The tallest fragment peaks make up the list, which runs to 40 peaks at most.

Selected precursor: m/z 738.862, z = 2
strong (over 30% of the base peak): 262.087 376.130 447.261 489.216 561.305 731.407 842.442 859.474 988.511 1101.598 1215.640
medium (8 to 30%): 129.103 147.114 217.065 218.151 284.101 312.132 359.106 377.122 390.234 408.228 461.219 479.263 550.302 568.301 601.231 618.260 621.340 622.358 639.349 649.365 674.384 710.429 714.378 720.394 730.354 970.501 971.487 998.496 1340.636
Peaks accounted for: y10 at 988.511, y8 at 731.407, b2 at 262.087, b3 at 376.130, y9 at 859.474, b4 at 489.216, y9-NH3 at 842.442, y11 at 1101.598, y6 at 561.305, y5 at 447.261, y12 at 1215.640, b3-NH3 at 359.106, precursor-NH3(2+) at 730.354, y1-H2O at 129.103, b3-CH4SO at 312.132, y10-H2O at 970.501, y2 at 218.151, a4 at 461.219, y1 at 147.114, y8-NH3 at 714.378, y7 at 674.384, y10-NH3 at 971.487, b5-NH3 at 601.231, b5 at 618.260, y4 at 390.234
Candidates, best first:
1. M(ox)NNLEQGINGTAAK | 99%
Modifications: oxidation on M1
Molecular formula: C59H101N19O23S
Explained intensity: 79%
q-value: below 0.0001
Source protein: Transcriptional regulator Spx (DEACI_1694, A0A8S0WRF1)
Location: 1-14
Taxon: Acididesulfobacillus acetoxydans
Order taken from the database: M1-N2, T11-A12

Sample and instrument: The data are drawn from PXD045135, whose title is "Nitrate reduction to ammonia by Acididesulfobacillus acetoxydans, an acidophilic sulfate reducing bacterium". Taxon: Acididesulfobacillus acetoxydans. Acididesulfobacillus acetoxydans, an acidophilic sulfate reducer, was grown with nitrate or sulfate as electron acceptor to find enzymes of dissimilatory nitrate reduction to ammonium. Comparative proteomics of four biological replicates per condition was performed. Cleavage enzyme: trypsin. The instrument was Orbitrap Exploris 480, and the fragmentation method was HCD.